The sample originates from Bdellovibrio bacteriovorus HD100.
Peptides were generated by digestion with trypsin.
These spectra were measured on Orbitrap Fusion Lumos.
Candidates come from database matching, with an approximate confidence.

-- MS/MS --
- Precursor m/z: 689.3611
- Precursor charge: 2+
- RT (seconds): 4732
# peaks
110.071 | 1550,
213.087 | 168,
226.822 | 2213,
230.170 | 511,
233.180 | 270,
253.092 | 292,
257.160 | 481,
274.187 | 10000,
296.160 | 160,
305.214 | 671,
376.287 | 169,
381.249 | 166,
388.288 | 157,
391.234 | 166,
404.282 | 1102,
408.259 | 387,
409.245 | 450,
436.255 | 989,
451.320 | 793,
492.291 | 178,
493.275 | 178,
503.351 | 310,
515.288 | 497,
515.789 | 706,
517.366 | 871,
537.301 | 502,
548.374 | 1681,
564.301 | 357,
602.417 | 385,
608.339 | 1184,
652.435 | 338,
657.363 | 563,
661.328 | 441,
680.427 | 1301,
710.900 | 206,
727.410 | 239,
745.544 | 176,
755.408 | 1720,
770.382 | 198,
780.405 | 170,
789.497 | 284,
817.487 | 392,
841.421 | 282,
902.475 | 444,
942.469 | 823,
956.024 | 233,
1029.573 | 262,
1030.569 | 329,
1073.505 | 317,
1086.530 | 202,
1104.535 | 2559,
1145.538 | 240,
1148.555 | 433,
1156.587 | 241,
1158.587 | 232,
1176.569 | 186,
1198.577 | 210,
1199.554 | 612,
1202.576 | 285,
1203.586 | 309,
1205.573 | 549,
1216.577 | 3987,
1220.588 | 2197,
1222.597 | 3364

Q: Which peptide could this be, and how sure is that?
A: (+304.21)-MTAFFSDVR
Conf.: 99%

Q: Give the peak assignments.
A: y2 274.187; y6 770.382; y7 841.421; y8 942.469; b1 436.255; b2 537.301; b3 608.339; b4 755.408; b5 902.475; b7 1104.535; y2-NH3 257.160; b7-H2O 1086.530; a1 408.259; a4 727.410; tag ion 305.214

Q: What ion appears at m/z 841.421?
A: The identity of the m/z 841.421 peak is y7: the last 7 residues (AFFSDVR), charge 1+.

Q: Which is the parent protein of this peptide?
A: Adenylate cyclase (cyaK, Q6MJX6), residues 624 to 632.

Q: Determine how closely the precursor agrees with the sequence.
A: Using the theoretical m/z of 689.3614, one obtains an error of -0.5 ppm.

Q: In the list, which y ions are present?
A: y2, y6, y7 and y8.